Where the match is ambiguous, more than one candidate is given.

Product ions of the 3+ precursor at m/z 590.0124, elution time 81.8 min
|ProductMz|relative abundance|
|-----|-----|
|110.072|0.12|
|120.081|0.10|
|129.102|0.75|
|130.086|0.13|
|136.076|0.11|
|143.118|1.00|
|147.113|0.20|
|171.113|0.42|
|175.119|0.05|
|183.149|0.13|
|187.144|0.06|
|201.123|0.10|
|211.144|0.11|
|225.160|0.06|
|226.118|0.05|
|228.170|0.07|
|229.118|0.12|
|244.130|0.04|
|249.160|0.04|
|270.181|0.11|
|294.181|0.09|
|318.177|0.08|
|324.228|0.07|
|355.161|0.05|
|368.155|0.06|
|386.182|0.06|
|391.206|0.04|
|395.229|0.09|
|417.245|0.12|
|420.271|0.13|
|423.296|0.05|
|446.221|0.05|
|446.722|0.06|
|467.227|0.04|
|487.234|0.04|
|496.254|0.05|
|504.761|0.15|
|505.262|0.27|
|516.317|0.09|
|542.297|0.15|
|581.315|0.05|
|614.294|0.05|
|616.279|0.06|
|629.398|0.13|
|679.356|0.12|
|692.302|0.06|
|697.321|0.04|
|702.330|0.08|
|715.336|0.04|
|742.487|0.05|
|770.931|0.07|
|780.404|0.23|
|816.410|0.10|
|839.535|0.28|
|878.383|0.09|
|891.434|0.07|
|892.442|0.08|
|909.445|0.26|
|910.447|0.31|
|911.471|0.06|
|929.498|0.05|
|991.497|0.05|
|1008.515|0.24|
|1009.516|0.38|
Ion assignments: y1-H2O (129.10) | y1-NH3 (130.09) | y1 (147.11) | b2-NH3 (211.14) | b2 (228.17) | y2-NH3 (244.13) | y3 (318.18) | internal IPL (324.23) | y4 (417.25) | y8²⁺ (420.27) | internal PLLV (423.30) | b9-NH3²⁺ (505.26) | y5 (516.32) | y6 (629.40) | y7 (742.49) | y14²⁺ (770.93) | b7 (816.41) | y8 (839.54) | b8 (929.50) | b9-NH3 (1009.52)
Candidate peptides:
1) VKSEEDKIPLLVVGNK	99%
Modifications: none
Formula: C79H138N20O25
Calculated mass: 1767.0142 Da
Source protein: Ras-related protein Ral-B (Ralb, Q9JIW9)
Organism: Mus musculus

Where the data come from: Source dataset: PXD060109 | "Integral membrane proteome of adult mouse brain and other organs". The analysed material came from Mus musculus. Experimental condition: genotype: wild type; material: lung; extract: integral membrane fraction (carbonate-extracted); time: adult. The digesting enzyme was trypsin.